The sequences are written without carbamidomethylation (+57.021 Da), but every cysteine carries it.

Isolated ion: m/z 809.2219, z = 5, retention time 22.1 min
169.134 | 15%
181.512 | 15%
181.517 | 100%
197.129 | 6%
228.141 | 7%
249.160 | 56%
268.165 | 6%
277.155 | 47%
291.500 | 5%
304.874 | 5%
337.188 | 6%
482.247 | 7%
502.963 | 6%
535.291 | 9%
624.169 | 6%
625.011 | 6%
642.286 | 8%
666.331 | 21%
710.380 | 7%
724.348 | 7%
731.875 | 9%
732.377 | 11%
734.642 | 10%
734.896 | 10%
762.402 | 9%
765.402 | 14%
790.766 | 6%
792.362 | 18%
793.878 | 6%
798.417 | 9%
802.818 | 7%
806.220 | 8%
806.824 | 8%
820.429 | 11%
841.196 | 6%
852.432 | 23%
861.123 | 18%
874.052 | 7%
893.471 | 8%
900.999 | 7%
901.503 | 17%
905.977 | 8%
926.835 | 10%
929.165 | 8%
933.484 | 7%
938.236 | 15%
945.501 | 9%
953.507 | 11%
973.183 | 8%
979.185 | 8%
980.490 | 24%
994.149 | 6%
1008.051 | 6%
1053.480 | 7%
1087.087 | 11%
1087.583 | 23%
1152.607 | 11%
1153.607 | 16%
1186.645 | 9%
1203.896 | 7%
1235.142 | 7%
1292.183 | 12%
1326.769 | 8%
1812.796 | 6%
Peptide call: IYMSGDLPEGNVRPKDKELVAPVAPVGTQQSVMM[Oxidation]QIK 0.55
Fragment ions: a2+ 249.160, int(VAP) 268.165, b2+ 277.155, y4+ 535.291, y5+ 666.331, y13++ 731.875, y13++ M+1 732.377, y6+ 765.402, y7+ 852.432, y8+ 980.490

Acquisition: The analysed material came from Chlamydomonas reinhardtii. The study determines the structure of retrograde intraflagellar transport trains in Chlamydomonas cilia using cryo-electron tomography and in situ cross-linking mass spectrometry. Cilia from a temperature-sensitive dynein-2 mutant, shifted to the restrictive temperature to enrich retrograde trains, were cross-linked with DSSO during deciliation. Size-exclusion fractions of the digest were analysed by LC-MS in two independent preparations. Recorded for this sample: strain: CC-4422 (dhc1b-3, mt+); genotype: dhc1b-3 temperature-sensitive dynein-2 heavy chain mutant; material: cilia; treatment: 34 °C for 10 hours, in situ DSSO cross-linking; medium: Tris-acetate-phosphate (TAP); extract: DSSO cross-linked peptides, size exclusion chromatography fraction; fraction: SEC B2. For digestion, trypsin was used. The instrument was Orbitrap Eclipse.